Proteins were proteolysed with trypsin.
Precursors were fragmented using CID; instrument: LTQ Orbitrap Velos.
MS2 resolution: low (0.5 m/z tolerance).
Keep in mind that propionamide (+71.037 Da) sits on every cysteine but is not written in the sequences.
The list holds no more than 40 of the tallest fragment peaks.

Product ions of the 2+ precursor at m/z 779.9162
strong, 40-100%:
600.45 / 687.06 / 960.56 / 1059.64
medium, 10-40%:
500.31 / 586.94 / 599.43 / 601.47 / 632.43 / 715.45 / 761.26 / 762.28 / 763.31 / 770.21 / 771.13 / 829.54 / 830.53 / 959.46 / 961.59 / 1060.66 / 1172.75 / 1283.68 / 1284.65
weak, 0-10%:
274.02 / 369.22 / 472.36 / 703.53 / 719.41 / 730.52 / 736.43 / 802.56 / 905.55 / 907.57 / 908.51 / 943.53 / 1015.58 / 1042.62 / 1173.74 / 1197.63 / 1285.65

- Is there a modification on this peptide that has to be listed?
  Negative.

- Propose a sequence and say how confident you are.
  ADSLIVMNDPSLKR 99%

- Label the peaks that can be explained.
  y5 = 600.45; y8 = 960.56; y9 = 1059.64; y12++ = 687.06; y7 = 829.54; y9 iso1 = 1060.66; b9 = 959.46; y8 iso1 = 961.59; y5 iso1 = 601.47; y10 = 1172.75; y10++ = 586.94; b5 = 500.31; b6 = 599.43; y7 iso1 = 830.53; y6 = 715.45; y9-NH3 = 1042.62; y8-NH3 = 943.53; y10 iso1 = 1173.74; a5 = 472.36; b4-H2O = 369.22; b3 = 274.02; b7 = 730.52

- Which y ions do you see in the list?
  y5, y6, y7, y8, y9, y10 and y12.